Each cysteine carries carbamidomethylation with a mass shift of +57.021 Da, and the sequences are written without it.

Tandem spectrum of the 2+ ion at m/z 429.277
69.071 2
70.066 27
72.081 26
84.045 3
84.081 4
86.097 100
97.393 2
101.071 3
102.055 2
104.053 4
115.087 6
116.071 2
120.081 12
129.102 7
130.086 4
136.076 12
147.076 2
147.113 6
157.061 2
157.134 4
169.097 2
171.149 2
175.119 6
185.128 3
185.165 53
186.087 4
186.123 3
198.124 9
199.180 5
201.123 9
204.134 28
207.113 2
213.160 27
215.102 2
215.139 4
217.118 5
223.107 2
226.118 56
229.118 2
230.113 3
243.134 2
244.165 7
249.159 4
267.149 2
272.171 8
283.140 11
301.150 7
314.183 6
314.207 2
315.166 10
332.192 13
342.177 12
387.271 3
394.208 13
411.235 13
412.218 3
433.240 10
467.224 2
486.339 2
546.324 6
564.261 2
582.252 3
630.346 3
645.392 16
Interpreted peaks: 147.113 = y1 +K, 204.134 = y2 +G, 332.192 = y3 +Q, 433.240 = y4 +T, 546.324 = y5 +I, 645.392 = y6 +V, 213.160 = b2 +IV, 129.102 = y1-18, 130.086 = y1-17, 186.123 = y2-18, 314.183 = y3-18, 315.166 = y3-17, 185.165 = a2, 186.087 = internal-QG, 215.139 = internal-IT, 230.113 = internal-TQ, 314.207 = internal-VIT, 72.081 = imm. V, 84.045 = imm. Q-17, 84.081 = imm. K-17, 86.097 = imm. L/I, 101.071 = imm. Q
Call: IVVITQGK
How sure: near certain
Modified residues: none; Intensity explained: 55%; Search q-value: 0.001; Source protein: Adenosine kinase (PLOB_00024778, A0ABN8MSJ9); Location: 78-85; Taxon: Porites lobata; Observed mass: 856.539 Da

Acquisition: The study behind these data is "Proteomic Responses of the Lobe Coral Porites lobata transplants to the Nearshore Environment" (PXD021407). Sample: Porites lobata. Recorded for this sample: material: coral fragment; extract: host S9 post-mitochondrial protein fraction, tryptic digest. The protease used was trypsin. Instrument and fragmentation method: Q Exactive, HCD.